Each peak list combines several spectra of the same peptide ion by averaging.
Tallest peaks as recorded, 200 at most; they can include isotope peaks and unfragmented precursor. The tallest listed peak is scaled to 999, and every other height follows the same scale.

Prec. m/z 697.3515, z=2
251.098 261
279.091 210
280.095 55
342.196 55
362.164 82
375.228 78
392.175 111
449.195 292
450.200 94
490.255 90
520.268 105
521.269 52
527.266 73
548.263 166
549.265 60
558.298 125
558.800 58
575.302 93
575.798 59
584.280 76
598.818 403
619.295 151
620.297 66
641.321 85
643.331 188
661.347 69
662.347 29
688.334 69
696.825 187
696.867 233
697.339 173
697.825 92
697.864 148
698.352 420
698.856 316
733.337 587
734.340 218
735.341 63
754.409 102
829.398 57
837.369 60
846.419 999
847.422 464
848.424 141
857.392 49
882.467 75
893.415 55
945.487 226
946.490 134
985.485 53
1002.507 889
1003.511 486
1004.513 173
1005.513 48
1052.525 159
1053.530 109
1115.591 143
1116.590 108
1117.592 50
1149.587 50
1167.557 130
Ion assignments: y3 +SLR = 375.228 | y4 +D = 490.255 | y5 +E = 619.295 | y6 +N = 733.337 | y7 +L = 846.419 | y8 +V = 945.487 | y9 +G = 1002.507 | y10 +L = 1115.591 | y10(2+) = 558.298 | b2 +DY = 279.091 | b3 +L = 392.175 | b4 +G = 449.195 | b5 +V = 548.263 | b6 +L = 661.347 | y7-NH3 = 829.398 | y9-NH3 = 985.485 | b6-H2O = 643.331 | a2 = 251.098 | a5 = 520.268 | parent-H2O(2+) = 688.334 | parent(2+) = 697.339 | b2 iso1 = 280.095 | b4 iso1 = 450.200 | a5 iso1 = 521.269 | b5 iso1 = 549.265 | y10(2+) iso1 = 558.800 | y5 iso1 = 620.297 | b6 iso1 = 662.347 | y6 iso1 = 734.340 | y6 iso2 = 735.341 | y7 iso1 = 847.422 | y7 iso2 = 848.424 | y8 iso1 = 946.490 | y9 iso1 = 1003.511 | y9 iso2 = 1004.513 | y9 iso3 = 1005.513 | y10 iso1 = 1116.590 | y10 iso2 = 1117.592
Sequence: DYLGVLNEDSLR
Probability: 99%
Intensity explained: 70%

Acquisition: The sample derives from Zea mays. How were the ions fragmented? By CID.